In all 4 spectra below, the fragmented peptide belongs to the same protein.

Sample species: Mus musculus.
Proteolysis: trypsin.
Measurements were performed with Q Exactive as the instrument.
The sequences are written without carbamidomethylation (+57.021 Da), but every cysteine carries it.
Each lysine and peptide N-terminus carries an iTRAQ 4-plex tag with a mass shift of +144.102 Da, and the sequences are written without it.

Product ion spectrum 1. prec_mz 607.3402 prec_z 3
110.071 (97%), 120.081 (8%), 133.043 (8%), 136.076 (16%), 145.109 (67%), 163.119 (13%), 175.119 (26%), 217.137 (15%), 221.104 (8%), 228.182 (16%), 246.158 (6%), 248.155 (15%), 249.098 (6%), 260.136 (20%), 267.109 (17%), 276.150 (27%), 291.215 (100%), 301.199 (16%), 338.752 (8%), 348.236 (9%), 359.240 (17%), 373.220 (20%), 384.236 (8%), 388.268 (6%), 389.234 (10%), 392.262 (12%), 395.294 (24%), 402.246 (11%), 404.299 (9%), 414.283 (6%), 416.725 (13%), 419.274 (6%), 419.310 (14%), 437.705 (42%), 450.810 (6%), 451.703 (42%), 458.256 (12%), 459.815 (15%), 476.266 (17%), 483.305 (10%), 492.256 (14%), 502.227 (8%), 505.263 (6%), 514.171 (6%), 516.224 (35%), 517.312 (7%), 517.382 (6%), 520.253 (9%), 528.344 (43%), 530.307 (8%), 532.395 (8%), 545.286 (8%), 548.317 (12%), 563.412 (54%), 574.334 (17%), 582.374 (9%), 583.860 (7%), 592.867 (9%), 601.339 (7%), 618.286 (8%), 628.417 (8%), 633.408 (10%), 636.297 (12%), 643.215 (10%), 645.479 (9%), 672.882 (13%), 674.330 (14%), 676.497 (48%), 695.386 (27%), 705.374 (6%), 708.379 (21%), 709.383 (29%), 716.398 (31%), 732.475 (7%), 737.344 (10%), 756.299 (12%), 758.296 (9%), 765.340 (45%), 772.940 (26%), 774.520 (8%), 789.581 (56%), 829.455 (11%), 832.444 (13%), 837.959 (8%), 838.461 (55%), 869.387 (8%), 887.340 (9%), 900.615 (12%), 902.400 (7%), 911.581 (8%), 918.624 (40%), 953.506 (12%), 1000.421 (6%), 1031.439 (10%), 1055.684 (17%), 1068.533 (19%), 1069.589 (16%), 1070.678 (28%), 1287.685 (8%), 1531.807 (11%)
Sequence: MLSCEHELLKK (near certain, 99%)
Labelled peaks: 110.071 imm. H | 133.043 imm. C(cam) | 145.109 intact tag | 248.155 a1 | 249.098 int EH-18 | 267.109 int EH | 276.150 b1 | 291.215 y1 | 338.752 y3^2 | 389.234 b2 | 395.294 y4^2 | 450.810 y5-18^2 | 451.703 b6^2 | 458.256 b3-18 | 459.815 y5^2 | 476.266 b3 | 514.171 int SCEH | 516.224 b7^2 | 528.344 y6^2 | 563.412 y2 | 583.860 y7-18^2 | 592.867 y7^2 | 601.339 precursor-18^3 | 618.286 b4-18 | 628.417 int ELLK | 636.297 b4 | 672.882 y8^2 | 676.497 y3 | 716.398 y9^2 | 737.344 a5 | 765.340 b5 | 772.940 y10^2 | 789.581 y4 | 900.615 y5-18 | 902.400 b6 | 918.624 y5 | 1031.439 b7 | 1055.684 y6

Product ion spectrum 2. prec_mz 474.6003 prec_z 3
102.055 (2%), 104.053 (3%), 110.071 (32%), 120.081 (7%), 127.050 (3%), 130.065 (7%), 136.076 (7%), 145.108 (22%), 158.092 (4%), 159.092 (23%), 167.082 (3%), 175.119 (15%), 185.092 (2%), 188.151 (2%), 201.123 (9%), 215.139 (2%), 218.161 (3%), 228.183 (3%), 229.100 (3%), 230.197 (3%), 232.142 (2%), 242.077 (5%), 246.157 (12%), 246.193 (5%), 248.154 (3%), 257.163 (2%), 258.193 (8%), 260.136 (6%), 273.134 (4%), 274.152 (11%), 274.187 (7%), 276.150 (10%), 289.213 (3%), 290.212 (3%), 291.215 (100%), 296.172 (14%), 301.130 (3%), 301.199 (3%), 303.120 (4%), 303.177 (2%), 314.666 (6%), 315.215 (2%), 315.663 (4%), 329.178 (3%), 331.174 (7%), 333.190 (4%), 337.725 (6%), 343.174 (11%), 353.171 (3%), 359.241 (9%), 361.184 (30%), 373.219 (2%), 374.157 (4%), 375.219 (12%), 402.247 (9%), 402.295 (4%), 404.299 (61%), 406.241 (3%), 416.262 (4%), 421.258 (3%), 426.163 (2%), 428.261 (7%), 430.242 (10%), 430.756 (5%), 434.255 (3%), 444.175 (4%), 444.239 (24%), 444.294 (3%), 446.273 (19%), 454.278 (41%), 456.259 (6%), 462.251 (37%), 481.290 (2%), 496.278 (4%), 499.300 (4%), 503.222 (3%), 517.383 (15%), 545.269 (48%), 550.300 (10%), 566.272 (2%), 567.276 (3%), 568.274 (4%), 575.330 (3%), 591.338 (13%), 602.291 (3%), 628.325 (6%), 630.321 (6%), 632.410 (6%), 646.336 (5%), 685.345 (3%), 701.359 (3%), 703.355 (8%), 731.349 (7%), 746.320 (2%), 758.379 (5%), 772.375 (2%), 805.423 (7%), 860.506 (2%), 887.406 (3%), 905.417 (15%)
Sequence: MVSPSGSDLLK (near certain, 99%)
Labelled peaks: 104.053 imm. M | 145.108 intact tag | 248.154 a1 | 274.187 y1-17 | 276.150 b1 | 291.215 y1 | 375.219 b2 | 404.299 y2 | 434.255 a3 | 444.175 int PSGSD | 444.239 b3-18 | 462.251 b3 | 517.383 y3 | 628.325 b5-18 | 632.410 y4 | 646.336 b5 | 685.345 b6-18 | 703.355 b6 | 772.375 b7-18 | 887.406 b8-18 | 905.417 b8

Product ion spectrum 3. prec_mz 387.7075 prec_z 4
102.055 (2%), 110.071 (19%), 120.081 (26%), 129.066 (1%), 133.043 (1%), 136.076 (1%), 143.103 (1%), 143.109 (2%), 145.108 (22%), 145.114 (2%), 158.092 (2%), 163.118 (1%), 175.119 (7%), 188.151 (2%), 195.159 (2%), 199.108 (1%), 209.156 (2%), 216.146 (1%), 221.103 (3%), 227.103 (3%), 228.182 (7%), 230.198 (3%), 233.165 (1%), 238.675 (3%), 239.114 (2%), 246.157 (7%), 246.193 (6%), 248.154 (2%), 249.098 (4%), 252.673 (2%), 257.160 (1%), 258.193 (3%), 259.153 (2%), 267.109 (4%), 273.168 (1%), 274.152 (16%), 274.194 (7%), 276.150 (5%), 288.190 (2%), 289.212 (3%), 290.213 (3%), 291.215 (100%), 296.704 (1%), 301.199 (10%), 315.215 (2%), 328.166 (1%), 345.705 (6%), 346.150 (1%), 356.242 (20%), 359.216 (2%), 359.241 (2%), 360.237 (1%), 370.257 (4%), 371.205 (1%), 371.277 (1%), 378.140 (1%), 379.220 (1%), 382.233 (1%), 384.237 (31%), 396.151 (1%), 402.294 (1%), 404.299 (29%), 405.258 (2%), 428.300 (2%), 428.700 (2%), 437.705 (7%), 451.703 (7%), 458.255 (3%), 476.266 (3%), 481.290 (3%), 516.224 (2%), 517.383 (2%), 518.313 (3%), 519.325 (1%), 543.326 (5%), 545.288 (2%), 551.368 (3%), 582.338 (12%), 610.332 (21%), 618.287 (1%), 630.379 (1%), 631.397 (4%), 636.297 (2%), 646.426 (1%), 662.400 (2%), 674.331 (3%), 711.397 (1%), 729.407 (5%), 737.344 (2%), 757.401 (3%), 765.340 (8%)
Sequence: MLSCEHELLK (near certain, 99%)
Labelled peaks: 102.055 imm. E | 110.071 imm. H | 133.043 imm. C(cam) | 145.108 intact tag | 248.154 a1 | 276.150 b1 | 291.215 y1 | 378.140 int EHE-18 | 396.151 int EHE | 404.299 y2 | 451.703 b6^2 | 458.255 b3-18 | 476.266 b3 | 516.224 b7^2 | 517.383 y3 | 618.287 b4-18 | 636.297 b4 | 646.426 y4 | 737.344 a5 | 765.340 b5

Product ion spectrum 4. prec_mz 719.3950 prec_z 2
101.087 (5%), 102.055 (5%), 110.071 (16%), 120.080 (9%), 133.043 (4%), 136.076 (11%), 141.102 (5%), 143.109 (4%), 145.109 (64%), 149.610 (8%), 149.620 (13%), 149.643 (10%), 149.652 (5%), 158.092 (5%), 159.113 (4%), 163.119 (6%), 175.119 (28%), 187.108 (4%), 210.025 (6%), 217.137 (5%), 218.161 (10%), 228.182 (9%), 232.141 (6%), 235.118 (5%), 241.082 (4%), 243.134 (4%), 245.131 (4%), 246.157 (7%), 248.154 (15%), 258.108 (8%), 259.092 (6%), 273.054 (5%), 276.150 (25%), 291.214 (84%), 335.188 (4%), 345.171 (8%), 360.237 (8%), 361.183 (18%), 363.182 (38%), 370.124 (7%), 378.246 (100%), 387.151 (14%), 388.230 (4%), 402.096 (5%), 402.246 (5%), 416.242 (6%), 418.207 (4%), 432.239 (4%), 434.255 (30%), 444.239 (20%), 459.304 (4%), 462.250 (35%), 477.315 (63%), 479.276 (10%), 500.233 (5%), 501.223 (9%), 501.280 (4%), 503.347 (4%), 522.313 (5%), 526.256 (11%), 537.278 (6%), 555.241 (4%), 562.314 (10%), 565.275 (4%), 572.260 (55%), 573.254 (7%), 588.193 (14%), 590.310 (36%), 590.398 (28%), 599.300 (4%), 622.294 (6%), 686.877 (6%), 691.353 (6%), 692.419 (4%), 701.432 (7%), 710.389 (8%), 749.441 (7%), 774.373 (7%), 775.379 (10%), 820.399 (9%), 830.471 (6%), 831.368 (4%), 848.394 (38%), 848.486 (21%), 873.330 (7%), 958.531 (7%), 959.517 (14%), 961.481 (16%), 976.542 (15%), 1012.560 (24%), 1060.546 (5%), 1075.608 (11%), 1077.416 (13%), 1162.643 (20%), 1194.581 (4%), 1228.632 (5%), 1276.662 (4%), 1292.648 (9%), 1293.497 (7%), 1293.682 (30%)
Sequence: MSVQEEIVSK (near certain, 99%)
Labelled peaks: 102.055 imm. E | 145.109 intact tag | 159.113 int SV-28 | 187.108 int SV | 241.082 int EE-18 | 243.134 int EI | 248.154 a1 | 258.108 int QE | 259.092 int EE | 276.150 b1 | 291.214 y1 | 335.188 a2 | 345.171 b2-18 | 360.237 y2-18 | 363.182 b2 | 378.246 y2 | 387.151 int QEE | 434.255 a3 | 444.239 b3-18 | 459.304 y3-18 | 462.250 b3 | 477.315 y3 | 500.233 int QEEI | 562.314 a4 | 590.310 b4 | 590.398 y4 | 701.432 y5-18 | 710.389 precursor-18^2 | 820.399 a6 | 830.471 y6-18 | 831.368 b6-17 | 848.394 b6 | 848.486 y6 | 958.531 y7-18 | 959.517 y7-17 | 961.481 b7 | 976.542 y7 | 1060.546 b8 | 1075.608 y8 | 1162.643 y9

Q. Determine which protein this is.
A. Cysteine-rich secretory protein 1 (Crisp1, Q03401).

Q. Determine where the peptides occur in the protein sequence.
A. MSVQEEIVSK (36-45), MVSPSGSDLLK (52-62), MLSCEHELLK (221-230), MLSCEHELLKK (221-231).

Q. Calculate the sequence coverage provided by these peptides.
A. Covered residues: 32/244 (13%).